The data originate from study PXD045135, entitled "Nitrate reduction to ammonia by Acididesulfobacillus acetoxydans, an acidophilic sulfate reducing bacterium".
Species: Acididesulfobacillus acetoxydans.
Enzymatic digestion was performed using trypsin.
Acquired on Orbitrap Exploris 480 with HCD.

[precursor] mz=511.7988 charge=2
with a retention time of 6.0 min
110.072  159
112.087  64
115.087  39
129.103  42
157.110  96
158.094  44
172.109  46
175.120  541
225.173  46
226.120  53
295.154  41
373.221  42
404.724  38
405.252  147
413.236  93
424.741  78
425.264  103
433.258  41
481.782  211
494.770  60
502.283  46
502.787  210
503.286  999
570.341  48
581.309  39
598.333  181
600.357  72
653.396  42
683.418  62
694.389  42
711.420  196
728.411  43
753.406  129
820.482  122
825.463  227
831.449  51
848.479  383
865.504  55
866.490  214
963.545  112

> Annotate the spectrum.
175.12 [y1 +R] | 425.26 [y3 +IH] | 753.41 [y6 +AQE] | 866.49 [y7 +L] | 598.33 [b5] | 711.42 [b6 +I] | 848.48 [b7 +H] | 424.74 [b7(2+)] | 157.11 [y1-H2O] | 158.09 [y1-NH3] | 295.15 [y2-NH3] | 581.31 [b5-NH3] | 694.39 [b6-NH3] | 831.45 [b7-NH3] | 570.34 [a5] | 820.48 [a7] | 503.29 [prec-NH3(2+)] | 110.07 [immonium H] | 112.09 [immonium R-NH3]

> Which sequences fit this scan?
RLAQEIHR
Confidence: 99%

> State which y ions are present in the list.
y1, y3, y6 and y7.

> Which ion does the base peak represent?
m/z 503.286 is identified as prec-NH3(2+), representing the whole peptide after loss of ammonia.